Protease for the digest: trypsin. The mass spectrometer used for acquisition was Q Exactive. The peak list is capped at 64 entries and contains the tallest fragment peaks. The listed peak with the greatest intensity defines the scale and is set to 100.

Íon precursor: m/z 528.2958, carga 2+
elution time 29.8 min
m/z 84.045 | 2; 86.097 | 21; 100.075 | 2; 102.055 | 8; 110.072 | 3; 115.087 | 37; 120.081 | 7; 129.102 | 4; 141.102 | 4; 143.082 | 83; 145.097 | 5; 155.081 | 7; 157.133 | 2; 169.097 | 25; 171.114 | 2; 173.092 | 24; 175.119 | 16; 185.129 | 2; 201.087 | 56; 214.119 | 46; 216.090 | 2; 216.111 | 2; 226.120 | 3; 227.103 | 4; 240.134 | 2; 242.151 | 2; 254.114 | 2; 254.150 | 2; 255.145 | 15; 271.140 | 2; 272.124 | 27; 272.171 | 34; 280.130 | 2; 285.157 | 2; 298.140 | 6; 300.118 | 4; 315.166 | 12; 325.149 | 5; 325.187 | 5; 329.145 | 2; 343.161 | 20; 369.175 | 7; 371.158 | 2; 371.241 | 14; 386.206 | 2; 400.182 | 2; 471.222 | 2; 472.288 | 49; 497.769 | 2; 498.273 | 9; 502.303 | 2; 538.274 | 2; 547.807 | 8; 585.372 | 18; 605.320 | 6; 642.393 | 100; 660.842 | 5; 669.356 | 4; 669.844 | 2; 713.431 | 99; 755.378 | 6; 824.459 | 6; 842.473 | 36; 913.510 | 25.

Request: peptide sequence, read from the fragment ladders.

The neutral mass calculated from the precursor m/z 528.2958 and charge 2+ is 1054.577 Da.

y ions read from the C-terminal end; the starting point is water plus a proton (19.018):
y1 175.119: +156.101 = R
y2 272.171: +97.052 = P
y3 371.241: +99.070 = V
y4 472.288: +101.047 = T
y5 585.372: +113.084 = L/I
y6 642.393: +57.021 = G
y7 713.431: +71.038 = A
y8 842.473: +129.042 = E
y9 913.510: +71.037 = A
Step from the final y ion to the whole peptide (MH+): 142.07 = possibly A + A

The b series is read from the N-terminus and starts from a proton (1.007):
b2 143.082: +142.075 = possibly A + A
b3 214.119: +71.037 = A
b4 343.161: +129.042 = E
b? 471.222: +128.061 = a gap consistent with Q, or A + G

Sequence with mass gaps: <142.075>AEAGLTVPR. L is written for L/I.

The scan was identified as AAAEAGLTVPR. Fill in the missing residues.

142.075 = AA (calculated 142.074)
Its calculated mass is 1054.577 Da, and the precursor gives 1054.577.

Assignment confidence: 99%
Annotated peaks: imm E-H2O = 84.05, imm L/I = 86.10, imm E = 102.06, a2 = 115.09, b2 = 143.08, internal-GL = 171.11, internal-AE-CO = 173.09, y1 = 175.12, internal-AE = 201.09, b3 = 214.12, internal-AGL = 242.15, internal-AAE-H2O = 254.11, y2-NH3 = 255.15, internal-AAE = 272.12, y2 = 272.17, a4 = 315.17, b4-H2O = 325.15, internal-AEAG = 329.15, b4 = 343.16, y3 = 371.24, b6 = 471.22, y4 = 472.29, y5 = 585.37, y6 = 642.39, y7 = 713.43, y8-H2O = 824.46, y8 = 842.47, y9 = 913.51